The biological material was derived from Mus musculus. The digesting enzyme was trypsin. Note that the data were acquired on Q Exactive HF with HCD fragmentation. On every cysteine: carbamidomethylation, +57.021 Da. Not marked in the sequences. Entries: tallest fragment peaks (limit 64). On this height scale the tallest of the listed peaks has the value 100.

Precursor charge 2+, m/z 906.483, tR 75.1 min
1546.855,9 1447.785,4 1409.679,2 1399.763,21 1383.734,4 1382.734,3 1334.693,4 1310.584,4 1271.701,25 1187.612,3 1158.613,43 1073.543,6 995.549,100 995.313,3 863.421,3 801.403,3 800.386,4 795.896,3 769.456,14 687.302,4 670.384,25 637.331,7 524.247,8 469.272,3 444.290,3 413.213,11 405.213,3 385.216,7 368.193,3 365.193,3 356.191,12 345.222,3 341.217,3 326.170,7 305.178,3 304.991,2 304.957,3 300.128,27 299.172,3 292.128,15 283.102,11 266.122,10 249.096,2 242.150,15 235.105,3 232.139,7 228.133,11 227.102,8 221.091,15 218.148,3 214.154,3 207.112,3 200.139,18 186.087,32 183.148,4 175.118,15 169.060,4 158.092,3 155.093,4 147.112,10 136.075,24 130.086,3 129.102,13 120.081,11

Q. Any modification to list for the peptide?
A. No modifications to list.

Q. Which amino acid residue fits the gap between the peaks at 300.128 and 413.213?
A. Spacing 113.085 -> leucine or isoleucine (L/I), residue mass 113.084.

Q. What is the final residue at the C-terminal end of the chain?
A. R, arginine.

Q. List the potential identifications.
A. GQNIQLYPEVPEVLGR 0.99

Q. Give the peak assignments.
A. 136.075 [immonium Y]; 158.092 [a2]; 169.060 [b2-NH3]; 175.118 [y1]; 186.087 [b2]; 200.139 [internal NI-CO]; 214.154 [internal IQ-CO]; 227.102 [internal PE]; 228.133 [internal NI]; 232.139 [y2]; 242.150 [internal IQ]; 283.102 [b3-NH3]; 300.128 [b3]; 326.170 [internal PEV]; 345.222 [y3]; 356.191 [internal QNI]; 385.216 [a4]; 405.213 [internal QLY]; 413.213 [b4]; 444.290 [y4]; 469.272 [internal NIQL]; 524.247 [b5-NH3]; 637.331 [b6-NH3]; 670.384 [y6]; 769.456 [y7]; 800.386 [b7-NH3]; 995.549 [y9]; 1158.613 [y10]; 1271.701 [y11]; 1382.734 [y12-NH3]; 1383.734 [y12-NH3 isotope]; 1399.763 [y12]

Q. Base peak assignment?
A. Identity of m/z 995.549: y9 - the last 9 residues (PEVPEVLGR), charge 1+.